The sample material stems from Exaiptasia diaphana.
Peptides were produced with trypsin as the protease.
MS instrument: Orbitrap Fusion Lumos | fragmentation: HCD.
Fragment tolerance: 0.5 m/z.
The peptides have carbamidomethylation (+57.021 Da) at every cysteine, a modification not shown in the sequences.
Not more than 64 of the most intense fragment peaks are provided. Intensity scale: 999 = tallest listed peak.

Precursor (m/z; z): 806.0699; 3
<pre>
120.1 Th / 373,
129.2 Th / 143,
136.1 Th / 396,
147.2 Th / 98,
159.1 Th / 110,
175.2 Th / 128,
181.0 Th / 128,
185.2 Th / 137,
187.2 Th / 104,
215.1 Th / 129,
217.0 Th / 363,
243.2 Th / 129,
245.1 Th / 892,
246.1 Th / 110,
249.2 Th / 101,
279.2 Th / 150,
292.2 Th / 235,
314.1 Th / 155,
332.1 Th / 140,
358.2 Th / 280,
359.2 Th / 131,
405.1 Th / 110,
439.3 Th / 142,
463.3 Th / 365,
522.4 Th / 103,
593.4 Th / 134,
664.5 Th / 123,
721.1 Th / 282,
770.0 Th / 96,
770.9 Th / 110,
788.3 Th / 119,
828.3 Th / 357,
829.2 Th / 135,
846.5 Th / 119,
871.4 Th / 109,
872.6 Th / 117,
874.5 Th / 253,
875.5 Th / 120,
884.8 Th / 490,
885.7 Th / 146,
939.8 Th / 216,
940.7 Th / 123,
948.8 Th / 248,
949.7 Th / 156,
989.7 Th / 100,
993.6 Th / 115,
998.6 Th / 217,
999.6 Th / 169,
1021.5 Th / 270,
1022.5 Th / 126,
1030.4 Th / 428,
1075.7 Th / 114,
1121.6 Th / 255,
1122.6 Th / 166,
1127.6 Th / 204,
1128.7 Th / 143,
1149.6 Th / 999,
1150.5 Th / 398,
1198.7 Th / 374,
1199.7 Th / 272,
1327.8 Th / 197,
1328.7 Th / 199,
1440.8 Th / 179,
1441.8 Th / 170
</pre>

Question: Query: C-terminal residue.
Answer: Arginine, written R.

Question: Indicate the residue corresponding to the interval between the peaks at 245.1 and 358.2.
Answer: Delta = 113.1; match: leucine or isoleucine (L/I) (residue mass 113.1).

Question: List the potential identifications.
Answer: DEIYQIDVLEAEYNKAYAIR (99%)

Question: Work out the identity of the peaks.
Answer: b2 (245.1), y15^2+ (884.8), y17^2+ (1030.4), immonium Y (136.1), y10 (1198.7), a2 (217.0), y14^2+ (828.3), y12^2+ (721.1), b3 (358.2), y10 iso1 (1199.7), b19^2+ (1121.6), y16^2+ (948.8), y8 (998.6), y9 (1127.6), y11 iso1 (1328.7), y11 (1327.8), y12 (1440.8), y12 iso1 (1441.8), y8 iso1 (999.6), y9 iso1 (1128.7), y5 (593.4), y1 (175.2), y11^2+ (664.5), y13^2+ (770.9), y4 (522.4)

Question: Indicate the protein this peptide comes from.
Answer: Uncharacterized protein (A0A913XSN7), residues 184 to 203.